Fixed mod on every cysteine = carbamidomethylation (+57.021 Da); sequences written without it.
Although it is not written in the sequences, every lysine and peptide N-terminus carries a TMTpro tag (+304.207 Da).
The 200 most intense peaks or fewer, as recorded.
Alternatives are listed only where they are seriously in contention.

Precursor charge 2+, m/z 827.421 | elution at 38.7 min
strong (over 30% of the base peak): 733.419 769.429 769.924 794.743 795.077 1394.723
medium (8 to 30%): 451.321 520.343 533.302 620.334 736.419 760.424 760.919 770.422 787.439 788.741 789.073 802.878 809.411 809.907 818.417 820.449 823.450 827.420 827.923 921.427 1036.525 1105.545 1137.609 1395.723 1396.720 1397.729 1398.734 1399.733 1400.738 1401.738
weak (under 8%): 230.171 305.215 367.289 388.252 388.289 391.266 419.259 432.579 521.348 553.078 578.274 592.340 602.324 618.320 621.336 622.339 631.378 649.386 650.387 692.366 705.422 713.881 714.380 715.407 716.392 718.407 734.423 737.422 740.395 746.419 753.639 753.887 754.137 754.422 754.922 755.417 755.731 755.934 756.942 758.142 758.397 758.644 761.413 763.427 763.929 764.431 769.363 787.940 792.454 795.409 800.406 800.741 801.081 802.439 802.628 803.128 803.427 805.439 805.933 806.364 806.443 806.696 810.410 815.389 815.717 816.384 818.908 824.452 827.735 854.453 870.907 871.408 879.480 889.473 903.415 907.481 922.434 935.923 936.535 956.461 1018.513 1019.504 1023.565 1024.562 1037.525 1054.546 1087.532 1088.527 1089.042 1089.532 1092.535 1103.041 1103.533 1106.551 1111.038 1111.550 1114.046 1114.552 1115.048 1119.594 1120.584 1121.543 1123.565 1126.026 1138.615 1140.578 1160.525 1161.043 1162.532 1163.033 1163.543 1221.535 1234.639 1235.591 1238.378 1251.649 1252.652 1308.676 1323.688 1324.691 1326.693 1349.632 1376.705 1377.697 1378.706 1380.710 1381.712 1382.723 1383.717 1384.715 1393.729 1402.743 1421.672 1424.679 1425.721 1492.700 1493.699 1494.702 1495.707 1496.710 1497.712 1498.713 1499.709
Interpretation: NNSISSES(ph)K - 0.99
Modified residues: phosphorylation on S8; Formula: C53[13C]14H115N14[15N]4O27P; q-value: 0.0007; Taxon: Plasmodium falciparum; Neutral mass: 1652.827 Da
Fragment assignments: [(451.321, "y(1)"), (618.320, "y(2)"), (921.427, "y(5)"), (1121.543, "y(7)"), (1235.591, "y(8)"), (419.259, "b(1)"), (533.302, "b(2)"), (620.334, "b(3)"), (733.419, "b(4)"), (820.449, "b(5)"), (907.481, "b(6)"), (1036.525, "b(7)"), (520.343, "y(2)-H3PO4"), (649.386, "y(3)-H3PO4"), (736.419, "y(4)-H3PO4"), (816.384, "y(4)-H2O"), (823.450, "y(5)-H3PO4"), (903.415, "y(5)-H2O"), (936.535, "y(6)-H3PO4"), (1023.565, "y(7)-H3PO4"), (1103.533, "y(7)-H2O"), (1137.609, "y(8)-H3PO4"), (602.324, "b(3)-H2O"), (715.407, "b(4)-H2O"), (716.392, "b(4)-NH3"), (802.439, "b(5)-H2O"), (803.427, "b(5)-NH3"), (889.473, "b(6)-H2O"), (1018.513, "b(7)-H2O"), (1019.504, "b(7)-NH3"), (1105.545, "b(8)-H3PO4"), (391.266, "a(1)"), (592.340, "a(3)"), (705.422, "a(4)"), (792.454, "a(5)"), (818.417, "precursor-H2O 2+"), (818.908, "precursor-NH3 2+"), (827.420, "precursor 2+"), (305.215, "cleaved tag"), (521.348, "y(2)-H3PO4 isotope"), (621.336, "b(3) isotope"), (650.387, "y(3)-H3PO4 isotope"), (734.423, "b(4) isotope"), (737.422, "y(4)-H3PO4 isotope"), (824.452, "y(5)-H3PO4 isotope"), (827.923, "precursor 2+ isotope"), (922.434, "y(5) isotope"), (1024.562, "y(7)-H3PO4 isotope"), (1037.525, "b(7) isotope"), (1106.551, "b(8)-H3PO4 isotope"), (1138.615, "y(8)-H3PO4 isotope")]

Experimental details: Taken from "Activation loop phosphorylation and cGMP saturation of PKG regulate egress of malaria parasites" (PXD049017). Sample species: Plasmodium falciparum 3D7. Sample details: strain: 3D7; material: schizonts; treatment: compound 2 for 2 h then washout for 15 min; extract: phosphopeptides (SMOAC TiO2 and Fe-NTA), high pH reversed-phase fraction; tmt mix: PKG-GFP control, pkg T695A and pkg T695E lines (rapamycin treated), 3 biological x 2 technical replicates; fraction: 4. Digested with trypsin. For these measurements the instrument was Orbitrap Eclipse and fragmentation was done by CID.